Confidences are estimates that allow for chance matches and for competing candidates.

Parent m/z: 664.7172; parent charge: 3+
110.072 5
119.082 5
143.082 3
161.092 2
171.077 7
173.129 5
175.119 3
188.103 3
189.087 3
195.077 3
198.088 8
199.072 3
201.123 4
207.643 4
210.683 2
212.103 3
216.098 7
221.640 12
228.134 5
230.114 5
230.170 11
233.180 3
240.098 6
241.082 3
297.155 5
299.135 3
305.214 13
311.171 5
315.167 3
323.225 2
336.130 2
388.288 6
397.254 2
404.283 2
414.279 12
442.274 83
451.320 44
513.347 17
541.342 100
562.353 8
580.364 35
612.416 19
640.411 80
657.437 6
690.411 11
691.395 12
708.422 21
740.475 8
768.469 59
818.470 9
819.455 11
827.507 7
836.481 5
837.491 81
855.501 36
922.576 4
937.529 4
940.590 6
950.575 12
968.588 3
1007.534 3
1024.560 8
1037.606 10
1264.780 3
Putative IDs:
1. (tmtpro)-HVVQSISTQQEK(tmtpro) (prob. 0.99)
Molecular formula: C74[13C]14H148N20[15N]4O27 | Explained intensity: 91% | Bonds covered: 11 of 11 | From protein: ATP synthase peripheral stalk subunit b, mitochondrial (ATP5PB, P24539) | Protein positions: 222-233 | Organism: Homo sapiens | Stretches of unproven order: none
Fragment matches: immonium H at 110.072, ST-28 internal at 161.092, ST-18 internal at 171.077, SI-28 internal at 173.129, QS-28 internal at 188.103, ST internal at 189.087, QS-18 internal at 198.088, SI internal at 201.123, TQ-18 internal at 212.103, QS internal at 216.098, b1^2 at 221.640, VQ internal at 228.134, TQ internal at 230.114, VQS-18 internal at 297.155, whole tag at 305.214, VQS internal at 315.167, a1 at 414.279, b1 at 442.274, y1 at 451.320, a2 at 513.347, b2 at 541.342, y2-18 at 562.353, y2 at 580.364, a3 at 612.416, b3 at 640.411, y3-18 at 690.411, y3-17 at 691.395, y3 at 708.422, a4 at 740.475, b4 at 768.469, y4-18 at 818.470, y4-17 at 819.455, a5 at 827.507, y4 at 836.481, b5-18 at 837.491, b5 at 855.501, y5 at 937.529, a6 at 940.590, b6-18 at 950.575, b6 at 968.588, y6-17 at 1007.534, y6 at 1024.560, b7-18 at 1037.606

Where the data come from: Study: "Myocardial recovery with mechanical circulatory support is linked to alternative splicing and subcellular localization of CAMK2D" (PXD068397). Sample origin: Homo sapiens. The study seeks molecular signatures of myocardial recovery (reverse remodeling) after left ventricular assist device support in heart failure. Paired pre- and post-LVAD myocardial samples from responders and non-responders, plus non-failing control hearts, were profiled by RNA-seq and TMT proteomics and phosphoproteomics, with follow-up in rodent cardiomyocytes and engineered heart tissues. Digested with trypsin. The instrument in this experiment was Q Exactive HF-X. Fragments with a clear isotope pattern were recalculated as singly charged ions.